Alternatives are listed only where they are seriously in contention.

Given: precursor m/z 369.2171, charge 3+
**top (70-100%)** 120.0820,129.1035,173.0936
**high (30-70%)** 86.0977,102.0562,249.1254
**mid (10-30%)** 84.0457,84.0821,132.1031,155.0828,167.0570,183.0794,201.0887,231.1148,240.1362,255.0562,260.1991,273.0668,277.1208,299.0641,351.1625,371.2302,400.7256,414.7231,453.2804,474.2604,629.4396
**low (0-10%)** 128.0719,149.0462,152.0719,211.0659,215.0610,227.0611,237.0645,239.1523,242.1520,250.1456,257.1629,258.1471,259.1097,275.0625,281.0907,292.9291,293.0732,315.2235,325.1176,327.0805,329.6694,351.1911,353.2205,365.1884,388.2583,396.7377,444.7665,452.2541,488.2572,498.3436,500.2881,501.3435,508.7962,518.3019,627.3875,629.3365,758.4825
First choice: AEFEKIQKL
Match confidence: 99%
Calculated monoisotopic mass: 1104.6179 Da; Precursor error: +10.4 ppm; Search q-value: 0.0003; From protein: Protein mono-ADP-ribosyltransferase PARP16 (PARP16, Q8N5Y8); Protein positions: 103-111; Protein's organism: Homo sapiens; Neutral mass: 1104.629 Da
Fragment annotation: 132.1031 y1 +L, 260.1991 y2 +K, 388.2583 y3 +Q, 501.3435 y4 +I, 629.4396 y5 +K, 315.2235 y5 2+, 758.4825 y6 +E, 453.2804 y7 2+ +F, 201.0887 b2 +AE, 371.2302 y3-NH3, 444.7665 y7-NH3 2+, 508.7962 y8-H2O 2+, 183.0794 b2-H2O, 414.7231 b7-H2O 2+, 173.0936 a2, 240.1362 int EK-H2O, 242.1520 int IQ, 249.1254 int EF-CO, 257.1629 int QK, 258.1471 int EK, 259.1097 int EF-H2O, 277.1208 int EF, 498.3436 int KIQK, 518.3019 int FEKI, 84.0457 E-H2O immonium, 84.0821 K-NH3 immonium, 86.0977 L/I immonium, 102.0562 E immonium, 120.0820 F immonium

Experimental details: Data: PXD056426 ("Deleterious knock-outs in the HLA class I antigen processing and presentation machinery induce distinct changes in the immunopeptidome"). Biological source: Homo sapiens. Recorded for this sample: strain: HAP1; material: cultured cells; extract: HLA class I immunopeptides (W6/32 immunoprecipitation). No protease step here; the peptides were measured undigested. The instrument in this experiment was Q Exactive HF; ions were fragmented by HCD.